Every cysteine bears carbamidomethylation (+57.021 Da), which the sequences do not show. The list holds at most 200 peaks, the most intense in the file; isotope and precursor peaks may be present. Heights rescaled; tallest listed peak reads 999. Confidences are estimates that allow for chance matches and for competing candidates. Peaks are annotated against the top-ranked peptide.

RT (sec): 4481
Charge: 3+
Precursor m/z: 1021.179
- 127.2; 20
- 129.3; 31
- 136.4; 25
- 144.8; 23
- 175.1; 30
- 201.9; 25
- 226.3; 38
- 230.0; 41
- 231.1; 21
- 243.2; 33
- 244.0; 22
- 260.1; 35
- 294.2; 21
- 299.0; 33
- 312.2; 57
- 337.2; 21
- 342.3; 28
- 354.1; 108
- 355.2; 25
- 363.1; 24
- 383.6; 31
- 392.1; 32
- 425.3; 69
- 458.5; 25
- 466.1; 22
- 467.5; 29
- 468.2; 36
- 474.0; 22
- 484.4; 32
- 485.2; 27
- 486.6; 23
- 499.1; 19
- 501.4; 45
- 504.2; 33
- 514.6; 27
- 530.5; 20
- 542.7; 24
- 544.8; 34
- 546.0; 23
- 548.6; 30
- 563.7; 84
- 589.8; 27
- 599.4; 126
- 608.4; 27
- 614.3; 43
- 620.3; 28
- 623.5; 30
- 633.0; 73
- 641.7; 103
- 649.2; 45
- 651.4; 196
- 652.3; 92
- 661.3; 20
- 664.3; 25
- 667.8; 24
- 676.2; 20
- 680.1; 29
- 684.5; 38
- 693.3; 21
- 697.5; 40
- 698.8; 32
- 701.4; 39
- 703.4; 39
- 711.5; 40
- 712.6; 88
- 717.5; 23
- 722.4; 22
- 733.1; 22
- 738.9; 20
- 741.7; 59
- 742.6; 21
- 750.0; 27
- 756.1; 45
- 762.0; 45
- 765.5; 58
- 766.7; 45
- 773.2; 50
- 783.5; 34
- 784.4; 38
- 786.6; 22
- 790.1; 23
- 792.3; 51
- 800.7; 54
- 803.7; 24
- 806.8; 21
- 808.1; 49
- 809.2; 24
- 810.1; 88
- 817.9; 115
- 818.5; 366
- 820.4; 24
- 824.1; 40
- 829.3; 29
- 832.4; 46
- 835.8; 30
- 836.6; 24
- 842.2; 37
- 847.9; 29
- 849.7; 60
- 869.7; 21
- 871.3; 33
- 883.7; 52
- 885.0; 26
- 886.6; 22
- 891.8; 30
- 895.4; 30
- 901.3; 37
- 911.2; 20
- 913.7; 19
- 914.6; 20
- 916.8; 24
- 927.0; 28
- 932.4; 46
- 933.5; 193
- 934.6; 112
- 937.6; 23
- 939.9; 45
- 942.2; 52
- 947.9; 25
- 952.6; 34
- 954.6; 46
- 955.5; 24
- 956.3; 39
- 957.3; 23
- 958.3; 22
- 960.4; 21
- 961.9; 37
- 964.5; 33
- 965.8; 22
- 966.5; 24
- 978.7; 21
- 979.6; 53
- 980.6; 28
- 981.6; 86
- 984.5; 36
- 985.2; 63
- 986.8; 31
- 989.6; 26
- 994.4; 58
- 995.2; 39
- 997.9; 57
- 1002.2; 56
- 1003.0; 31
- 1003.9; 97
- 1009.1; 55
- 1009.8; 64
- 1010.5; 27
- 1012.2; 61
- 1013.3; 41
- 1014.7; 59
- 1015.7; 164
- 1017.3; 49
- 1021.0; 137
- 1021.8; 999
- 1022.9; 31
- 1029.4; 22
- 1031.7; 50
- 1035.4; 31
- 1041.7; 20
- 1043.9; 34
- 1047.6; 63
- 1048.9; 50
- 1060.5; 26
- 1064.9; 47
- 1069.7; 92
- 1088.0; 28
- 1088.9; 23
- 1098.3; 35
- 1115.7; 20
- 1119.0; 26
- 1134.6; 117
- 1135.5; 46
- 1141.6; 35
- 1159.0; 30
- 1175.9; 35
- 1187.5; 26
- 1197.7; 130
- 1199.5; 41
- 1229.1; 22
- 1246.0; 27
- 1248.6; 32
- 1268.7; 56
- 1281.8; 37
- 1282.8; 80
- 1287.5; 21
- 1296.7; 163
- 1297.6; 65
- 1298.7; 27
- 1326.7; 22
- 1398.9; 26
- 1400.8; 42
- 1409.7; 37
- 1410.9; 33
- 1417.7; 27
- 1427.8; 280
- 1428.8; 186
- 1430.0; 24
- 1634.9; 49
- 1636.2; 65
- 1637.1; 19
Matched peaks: {"175.1": "y1", "599.4": "b11 2+", "641.7": "y11 2+", "649.2": "b12 2+", "651.4": "y5", "652.3": "y5 iso1", "712.6": "b6", "765.5": "y6", "817.9": "y14 2+", "836.6": "y7", "883.7": "y15 2+", "933.5": "y8", "934.6": "y8 iso1", "937.6": "b8-NH3", "954.6": "b8", "955.5": "b8 iso1", "964.5": "b17 2+", "1047.6": "y9", "1069.7": "b9", "1134.6": "y10", "1135.5": "y10 iso1", "1175.9": "y21 2+", "1197.7": "b11", "1281.8": "y11", "1296.7": "b12", "1297.6": "b12 iso1", "1409.7": "y12", "1427.8": "b13", "1428.8": "b13 iso1", "1634.9": "y14"}
Peptide: AEELLREIDGAVMPQQFSNPANPEIHR - 0.99
Modifications: none; Matched intensity: 26%; Bond coverage: 15 of 26; Order taken from the database: A1-R6, E7-I8, G10-A11, P14-Q15, P23-H26

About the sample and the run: The biological source of the sample is Methylorubrum extorquens PA1. Sample details: strain: PA1; material: bacterial cells; setting: in planta (Arabidopsis thaliana phyllosphere). Protein cleavage by trypsin. Spectra were recorded on Orbitrap Fusion using HCD fragmentation. MS2 resolution: low (0.5 m/z tolerance).